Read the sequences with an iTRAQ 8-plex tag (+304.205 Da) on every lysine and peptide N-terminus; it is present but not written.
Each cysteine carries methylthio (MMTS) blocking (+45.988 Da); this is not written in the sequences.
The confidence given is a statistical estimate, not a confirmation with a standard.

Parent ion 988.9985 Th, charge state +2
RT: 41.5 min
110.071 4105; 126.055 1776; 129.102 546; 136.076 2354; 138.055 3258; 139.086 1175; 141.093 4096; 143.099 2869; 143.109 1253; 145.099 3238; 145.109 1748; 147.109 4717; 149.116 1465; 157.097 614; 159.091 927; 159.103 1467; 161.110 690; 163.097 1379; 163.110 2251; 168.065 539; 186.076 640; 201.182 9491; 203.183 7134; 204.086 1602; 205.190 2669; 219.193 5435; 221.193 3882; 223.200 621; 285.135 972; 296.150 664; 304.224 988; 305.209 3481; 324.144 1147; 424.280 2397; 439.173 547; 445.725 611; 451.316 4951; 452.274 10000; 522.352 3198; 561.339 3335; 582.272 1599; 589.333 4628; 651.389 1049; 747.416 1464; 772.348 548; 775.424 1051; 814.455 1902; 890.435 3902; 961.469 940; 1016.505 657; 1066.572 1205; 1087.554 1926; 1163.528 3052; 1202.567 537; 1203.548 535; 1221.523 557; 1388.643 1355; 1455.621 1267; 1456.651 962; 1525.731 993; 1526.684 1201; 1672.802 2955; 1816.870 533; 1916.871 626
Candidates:
1. FHWDASDYEAK, secure
Chemical formula: C77[13C]14H129N21[15N]2O26
Calculated mass: 1975.9890 Da
Precursor mass error: -3.3 ppm
Bonds covered: 9 of 10
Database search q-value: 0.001
Protein's organism: Trichinella pseudospiralis
Precursor neutral mass: 1975.982 Da
Order taken from the database: S6-D7
Matched peaks: y1 = 451.32, y2 = 522.35, y3 = 651.39, y4 = 814.46, y6 = 1016.51, y7 = 1087.55, y8 = 1202.57, y9 = 1388.64, y10 = 1525.73, b1 = 452.27, b2 = 589.33, b3 = 775.42, b4 = 890.44, b5 = 961.47, b7 = 1163.53, b7^2 = 582.27, b9 = 1455.62, b10 = 1526.68, a1 = 424.28, a2 = 561.34, a3 = 747.42, HW internal = 324.14, immonium H = 110.07, immonium Y = 136.08, immonium W = 159.09, tag ion = 305.21

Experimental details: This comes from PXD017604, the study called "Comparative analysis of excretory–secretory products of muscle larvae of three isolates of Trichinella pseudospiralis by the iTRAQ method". The biological source of the sample is Trichinella pseudospiralis. Sample details: material: excretory-secretory products of muscle larvae; time: muscle larva stage; isolates mixed: USA, Australia, Russia (2 channels each). Peptides were produced with trypsin as the protease. Tandem mass spectra were obtained on Q Exactive.